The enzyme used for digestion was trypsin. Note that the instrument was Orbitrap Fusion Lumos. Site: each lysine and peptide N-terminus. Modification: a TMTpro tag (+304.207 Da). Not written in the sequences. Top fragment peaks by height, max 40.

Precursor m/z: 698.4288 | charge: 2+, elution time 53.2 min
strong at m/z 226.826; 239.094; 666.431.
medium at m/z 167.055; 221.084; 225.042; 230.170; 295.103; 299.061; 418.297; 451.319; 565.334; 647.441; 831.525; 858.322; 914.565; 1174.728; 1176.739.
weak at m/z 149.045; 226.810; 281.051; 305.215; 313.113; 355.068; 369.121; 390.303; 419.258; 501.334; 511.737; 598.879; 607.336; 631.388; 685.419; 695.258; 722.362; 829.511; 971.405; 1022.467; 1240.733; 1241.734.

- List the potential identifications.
  1. LM[Oxidation]PSPVK (0.95)

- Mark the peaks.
  305.215 = cleaved tag, 390.303 = a1, 418.297 = b1, 451.319 = y1, 501.334 = b2-CH4SO, 565.334 = b2, 647.441 = y3, 666.431 = precursor-CH4SO++, 685.419 = b4-CH4SO, 831.525 = y5, 914.565 = y6-CH4SO

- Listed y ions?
  y1, y3 and y5.

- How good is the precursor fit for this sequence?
  The calculated m/z is 698.4299, so the error is -1.6 ppm.